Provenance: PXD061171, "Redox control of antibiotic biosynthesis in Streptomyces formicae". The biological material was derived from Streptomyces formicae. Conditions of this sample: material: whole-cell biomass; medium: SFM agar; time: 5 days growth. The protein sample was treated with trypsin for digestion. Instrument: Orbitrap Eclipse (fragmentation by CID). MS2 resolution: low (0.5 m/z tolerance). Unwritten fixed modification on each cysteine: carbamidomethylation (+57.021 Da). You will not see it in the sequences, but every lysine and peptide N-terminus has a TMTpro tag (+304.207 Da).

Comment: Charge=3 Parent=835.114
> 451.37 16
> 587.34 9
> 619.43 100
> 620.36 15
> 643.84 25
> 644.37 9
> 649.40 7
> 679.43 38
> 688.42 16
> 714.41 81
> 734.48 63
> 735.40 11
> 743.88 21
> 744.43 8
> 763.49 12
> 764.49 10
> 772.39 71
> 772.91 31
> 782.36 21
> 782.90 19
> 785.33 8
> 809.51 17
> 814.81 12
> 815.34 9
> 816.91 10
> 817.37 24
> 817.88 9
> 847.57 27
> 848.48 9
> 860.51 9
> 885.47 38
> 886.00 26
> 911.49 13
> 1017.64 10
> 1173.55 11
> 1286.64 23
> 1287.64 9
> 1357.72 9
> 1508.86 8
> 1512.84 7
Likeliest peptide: ASGEYVDM(+15.99)IAEGILDPAK (99%)
Chemical formula: C98[13C]14H181N21[15N]4O36S
Cleavages seen: 11 of 17
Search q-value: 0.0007
Cleavage: one end was not made by the enzyme
Fragment annotation:
ion	m/z
y1	451.37
y3	619.43
y4	734.48
y5	847.57
y7	1017.64
b4	649.40
b6	911.49
b8	1173.55
b8^2	587.34
b9	1286.64
b9^2	643.84
b10	1357.72
b10^2	679.43
b11^2	743.88
b12^2	772.39
b14^2	885.47
b12-H2O^2	763.49
y3 13C	620.36
y4 13C	735.40
y5 13C	848.48
b9 13C	1287.64